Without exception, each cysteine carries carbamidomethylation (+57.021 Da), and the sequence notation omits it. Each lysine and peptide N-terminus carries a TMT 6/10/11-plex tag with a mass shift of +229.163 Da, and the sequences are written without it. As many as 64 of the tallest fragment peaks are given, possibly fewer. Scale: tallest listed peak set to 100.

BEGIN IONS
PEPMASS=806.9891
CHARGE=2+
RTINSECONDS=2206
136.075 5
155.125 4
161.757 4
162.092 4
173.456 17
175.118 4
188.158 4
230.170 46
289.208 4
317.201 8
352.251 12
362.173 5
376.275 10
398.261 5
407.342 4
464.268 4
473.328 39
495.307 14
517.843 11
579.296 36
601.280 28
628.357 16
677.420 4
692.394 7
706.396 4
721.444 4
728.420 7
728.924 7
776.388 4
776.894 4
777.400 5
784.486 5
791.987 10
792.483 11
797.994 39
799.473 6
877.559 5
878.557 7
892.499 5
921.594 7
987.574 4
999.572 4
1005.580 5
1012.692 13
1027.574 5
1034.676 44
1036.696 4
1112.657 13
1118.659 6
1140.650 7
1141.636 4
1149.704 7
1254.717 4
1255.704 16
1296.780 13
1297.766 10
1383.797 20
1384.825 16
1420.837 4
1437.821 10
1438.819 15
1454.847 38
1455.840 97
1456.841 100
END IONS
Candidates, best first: no peptide assigned
Measured neutral mass: 1611.964 Da

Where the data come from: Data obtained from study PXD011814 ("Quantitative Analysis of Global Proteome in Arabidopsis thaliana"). organism=Arabidopsis thaliana. For digestion, trypsin was used. Instrument: Q Exactive; fragmentation: HCD.